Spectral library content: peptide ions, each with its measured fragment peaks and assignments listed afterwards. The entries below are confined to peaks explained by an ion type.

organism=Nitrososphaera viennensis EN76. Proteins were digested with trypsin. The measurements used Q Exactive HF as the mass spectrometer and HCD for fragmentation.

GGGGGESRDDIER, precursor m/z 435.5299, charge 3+
175.119;398 = y1, 445.720;635 = y7^2,
510.238;224 = y8^2, 538.749;544 = y9^2,
567.260;909 = y10^2, 595.769;1000 = y11^2
Posterior probability: 99%